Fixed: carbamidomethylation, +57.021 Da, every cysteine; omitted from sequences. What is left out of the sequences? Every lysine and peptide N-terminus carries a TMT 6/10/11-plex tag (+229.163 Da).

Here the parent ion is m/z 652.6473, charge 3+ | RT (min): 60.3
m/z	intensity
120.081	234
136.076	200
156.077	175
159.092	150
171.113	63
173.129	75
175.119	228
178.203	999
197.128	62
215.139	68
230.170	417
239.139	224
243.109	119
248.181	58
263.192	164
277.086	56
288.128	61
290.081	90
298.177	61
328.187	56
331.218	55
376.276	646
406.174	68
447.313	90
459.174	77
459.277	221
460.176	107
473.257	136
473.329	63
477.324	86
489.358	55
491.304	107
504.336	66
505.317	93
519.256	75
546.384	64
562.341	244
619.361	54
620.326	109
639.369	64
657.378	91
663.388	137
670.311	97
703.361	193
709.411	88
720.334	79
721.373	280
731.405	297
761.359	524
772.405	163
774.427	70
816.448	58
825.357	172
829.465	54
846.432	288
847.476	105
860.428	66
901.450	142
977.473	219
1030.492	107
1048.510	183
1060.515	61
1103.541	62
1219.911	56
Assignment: TQPTDEEM(+15.99)LFIYSH
Confidence: confident, 99%
Could also be: none in contention
Elemental formula: C84[13C]4H131N18[15N]O29S
Explained intensity: 22%
Backbone bonds with an ion: 10 of 13
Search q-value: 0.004
From protein: Acyl-CoA-binding protein (Dbi, P31786)
Neutral mass: 1954.920 Da
Order taken from the database: P3-T4, M8-F10
Ions assigned:
mz,ion
120.081,imm(F)
136.076,imm(Y)
156.077,y1
230.170,intact tag
243.109,y2
331.218,b1
406.174,y3
459.277,b2
519.256,y4
639.369,b4-H2O
657.378,b4
772.405,b5
901.450,b6
1030.492,b7

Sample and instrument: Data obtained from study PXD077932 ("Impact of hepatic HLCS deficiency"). The sample was prepared from Mus musculus. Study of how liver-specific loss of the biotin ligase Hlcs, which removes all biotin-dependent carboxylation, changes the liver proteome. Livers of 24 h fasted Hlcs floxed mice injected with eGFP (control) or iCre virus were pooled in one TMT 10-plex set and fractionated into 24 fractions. Sample details: run type: fraction series; material: liver; genotype: Hlcs floxed; time: 24 h fasted; tmt mix: eGFP-injected control and iCre-injected Hlcs liver knockout; fraction: 23. The protease here was trypsin. MS2 spectra: HCD, acquired on Orbitrap Fusion Lumos.